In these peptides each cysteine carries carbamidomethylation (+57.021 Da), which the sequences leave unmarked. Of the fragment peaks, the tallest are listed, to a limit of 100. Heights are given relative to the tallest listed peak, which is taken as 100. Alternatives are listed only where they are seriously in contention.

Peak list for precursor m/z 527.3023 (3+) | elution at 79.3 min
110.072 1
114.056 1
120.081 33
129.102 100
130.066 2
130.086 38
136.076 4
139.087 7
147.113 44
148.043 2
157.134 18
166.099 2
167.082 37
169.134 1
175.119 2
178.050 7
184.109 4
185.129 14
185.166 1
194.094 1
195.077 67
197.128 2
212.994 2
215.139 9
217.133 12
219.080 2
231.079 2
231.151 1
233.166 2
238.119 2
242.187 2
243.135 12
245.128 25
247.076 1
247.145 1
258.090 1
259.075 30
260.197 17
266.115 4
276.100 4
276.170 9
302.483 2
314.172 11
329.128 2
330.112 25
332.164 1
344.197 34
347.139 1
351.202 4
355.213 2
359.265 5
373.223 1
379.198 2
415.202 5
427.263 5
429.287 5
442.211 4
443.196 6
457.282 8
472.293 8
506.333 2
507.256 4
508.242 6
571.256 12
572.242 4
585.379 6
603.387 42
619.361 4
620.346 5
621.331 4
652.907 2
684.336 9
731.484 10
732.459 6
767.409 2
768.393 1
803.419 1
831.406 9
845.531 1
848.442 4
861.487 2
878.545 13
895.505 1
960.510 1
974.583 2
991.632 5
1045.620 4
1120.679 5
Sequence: QM(+15.99)ALELFKPFVIK - high
Formula: C76H122N16O18S
Calculated monoisotopic mass: 1578.8844 Da
Precursor mass error: +0.4 ppm
Intensity explained: 59%
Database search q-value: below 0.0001
Neutral mass: 1578.885 Da
Peak assignments:
120.08	immonium F
129.10	y1-H2O
130.09	y1-NH3
147.11	y1
242.19	y2-H2O
258.09	b2-H2O
259.08	b2-NH3
260.20	y2
276.10	b2
314.17	internal ALE
329.13	b3-H2O
330.11	b3-NH3
332.16	internal M(+15.99)AL
344.20	internal PFV
347.14	b3
359.27	y3
373.22	internal FKP
442.21	b4-H2O
443.20	b4-NH3
457.28	internal PFVI
472.29	internal KPFV
506.33	y4
571.26	b5-H2O
572.24	b5-NH3
603.39	y5
652.91	y11²⁺
684.34	b6-H2O
731.48	y6
831.41	b7-H2O
878.55	y7
991.63	y8
1120.68	y9

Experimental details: Organism of origin: Microbacterium sp. Recorded for this sample: strain: HG3. Digestion protease: trypsin. The instrument in this experiment was Q Exactive HF.